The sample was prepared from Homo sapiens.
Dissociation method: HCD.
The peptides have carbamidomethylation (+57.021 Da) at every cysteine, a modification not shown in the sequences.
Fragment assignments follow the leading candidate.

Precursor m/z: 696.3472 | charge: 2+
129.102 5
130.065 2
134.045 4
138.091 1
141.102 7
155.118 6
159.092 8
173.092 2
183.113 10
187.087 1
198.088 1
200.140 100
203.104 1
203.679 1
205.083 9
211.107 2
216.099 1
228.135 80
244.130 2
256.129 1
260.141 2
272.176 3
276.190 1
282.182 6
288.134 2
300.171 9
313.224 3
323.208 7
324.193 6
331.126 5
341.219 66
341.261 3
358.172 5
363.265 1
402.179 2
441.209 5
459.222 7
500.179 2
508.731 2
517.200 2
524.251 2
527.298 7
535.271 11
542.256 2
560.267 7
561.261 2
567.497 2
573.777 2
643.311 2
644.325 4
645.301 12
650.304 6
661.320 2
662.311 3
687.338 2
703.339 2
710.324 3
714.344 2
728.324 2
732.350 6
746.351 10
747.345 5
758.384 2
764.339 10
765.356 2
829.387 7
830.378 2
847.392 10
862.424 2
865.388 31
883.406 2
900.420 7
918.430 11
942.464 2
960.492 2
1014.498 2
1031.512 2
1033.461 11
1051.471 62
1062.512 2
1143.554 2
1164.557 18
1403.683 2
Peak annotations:
134.045: y1
159.092: imm W
173.092: internal TA
198.088: internal TN-H2O
200.140: a2
203.104: internal TT
205.083: y2
211.107: b2-NH3
216.099: internal TN
228.135: b2
244.130: internal DK
260.141: internal WT-CO
272.176: internal IW-CO
288.134: internal WT
300.171: internal IW
313.224: a3
323.208: b3-H2O
324.193: b3-NH3
331.126: internal TND
341.219: b3
358.172: internal NDK
402.179: internal WTN
459.222: internal TNDK
527.298: b4
535.271: y5
573.777: y10-H2O++
650.304: y6
687.338: precursor-H2O++
764.339: y7
865.388: y8
1033.461: y9-H2O
1051.471: y9
1164.557: y10
Suggested sequence: NLIWTNDKTTAD
Estimated confidence: near certain, 99%
Elemental formula: C60H94N16O22
Theoretical neutral mass: 1390.6729 Da
Mass error: +5.0 ppm
Matched intensity: 73%
Measured neutral mass: 1390.680 Da
Residues the ladder does not order: N1-L2, K8-T10